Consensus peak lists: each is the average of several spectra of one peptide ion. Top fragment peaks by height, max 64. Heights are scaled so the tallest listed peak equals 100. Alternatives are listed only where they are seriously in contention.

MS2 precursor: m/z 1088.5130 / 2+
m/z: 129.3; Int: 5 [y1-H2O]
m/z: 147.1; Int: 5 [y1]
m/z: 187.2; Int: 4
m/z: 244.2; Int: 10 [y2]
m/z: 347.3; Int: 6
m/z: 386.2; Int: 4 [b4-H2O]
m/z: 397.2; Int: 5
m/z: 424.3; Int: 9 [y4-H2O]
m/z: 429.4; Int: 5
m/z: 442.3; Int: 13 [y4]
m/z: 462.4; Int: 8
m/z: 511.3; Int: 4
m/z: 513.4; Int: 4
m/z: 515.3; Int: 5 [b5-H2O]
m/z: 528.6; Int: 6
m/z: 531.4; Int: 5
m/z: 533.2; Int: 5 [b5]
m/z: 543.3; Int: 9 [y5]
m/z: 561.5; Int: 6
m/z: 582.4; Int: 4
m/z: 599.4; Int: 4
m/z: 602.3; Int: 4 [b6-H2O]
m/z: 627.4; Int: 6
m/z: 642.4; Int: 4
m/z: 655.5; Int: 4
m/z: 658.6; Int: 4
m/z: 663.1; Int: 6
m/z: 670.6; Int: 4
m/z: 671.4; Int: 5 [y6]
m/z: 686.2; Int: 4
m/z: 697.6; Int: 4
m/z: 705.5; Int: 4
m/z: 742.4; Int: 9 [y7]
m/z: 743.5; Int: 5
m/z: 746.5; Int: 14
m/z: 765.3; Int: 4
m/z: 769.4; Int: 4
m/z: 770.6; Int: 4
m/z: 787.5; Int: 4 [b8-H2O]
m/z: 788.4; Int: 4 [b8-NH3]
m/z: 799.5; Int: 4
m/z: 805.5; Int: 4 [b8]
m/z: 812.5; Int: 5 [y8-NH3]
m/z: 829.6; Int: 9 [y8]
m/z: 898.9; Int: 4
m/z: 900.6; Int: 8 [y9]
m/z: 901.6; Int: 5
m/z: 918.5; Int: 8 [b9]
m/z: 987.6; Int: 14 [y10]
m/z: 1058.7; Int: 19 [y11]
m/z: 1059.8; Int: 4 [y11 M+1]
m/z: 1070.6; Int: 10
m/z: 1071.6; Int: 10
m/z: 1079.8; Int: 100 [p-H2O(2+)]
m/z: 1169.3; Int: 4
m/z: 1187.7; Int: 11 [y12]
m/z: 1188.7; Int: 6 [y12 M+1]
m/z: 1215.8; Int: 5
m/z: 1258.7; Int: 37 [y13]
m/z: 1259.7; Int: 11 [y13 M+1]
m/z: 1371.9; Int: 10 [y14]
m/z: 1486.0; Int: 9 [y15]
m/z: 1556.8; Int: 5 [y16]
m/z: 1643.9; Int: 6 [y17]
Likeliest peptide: AAC[Carbamidomethyl]TESANIAEASASAQTPTPK
Assignment confidence: 99%
PTMs: carbamidomethylation on C3
Chemical formula: C88H146N26O36S
Theoretical neutral mass: 2175.0114 Da
Order not fixed by the main ion series: A1-E5, P19-T20

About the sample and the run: Sample: Zea mays. Fragmentation used: HCD. The fragment scans are low resolution (about ±0.5 m/z).